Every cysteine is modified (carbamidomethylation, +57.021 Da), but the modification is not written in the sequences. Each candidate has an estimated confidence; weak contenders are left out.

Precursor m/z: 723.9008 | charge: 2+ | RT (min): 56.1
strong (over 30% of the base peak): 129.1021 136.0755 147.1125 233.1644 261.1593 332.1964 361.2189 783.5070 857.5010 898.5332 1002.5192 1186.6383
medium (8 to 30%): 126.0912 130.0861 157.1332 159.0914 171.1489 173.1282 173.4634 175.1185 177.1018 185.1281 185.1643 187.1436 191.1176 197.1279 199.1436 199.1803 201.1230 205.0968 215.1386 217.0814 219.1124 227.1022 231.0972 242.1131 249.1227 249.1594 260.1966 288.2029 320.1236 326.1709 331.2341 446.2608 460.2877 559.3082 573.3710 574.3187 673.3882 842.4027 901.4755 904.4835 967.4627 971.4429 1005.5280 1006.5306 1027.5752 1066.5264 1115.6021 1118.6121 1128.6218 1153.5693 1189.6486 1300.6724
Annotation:
129.1021  y1-H2O
130.0861  y1-NH3
147.1125  y1
233.1644  a2
260.1966  y2
261.1593  b2
331.2341  y3
332.1964  b3
446.2608  y4
574.3187  y5
673.3882  y6
901.4755  y8
1002.5192  y9
1115.6021  y10
1186.6383  y11
Assignment: IFALTNNVQDALK - 99%
PTMs: none | Chemical formula: C65H107N17O20 | Precursor error: -0.5 ppm | Share of listed intensity explained: 36% | Bond coverage: 10 of 12 | Precursor neutral mass: 1445.787 Da | Order not shown by the fragments: I1-F2

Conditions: The proteins had been digested by trypsin. Which instrument and fragmentation? Orbitrap Fusion and HCD.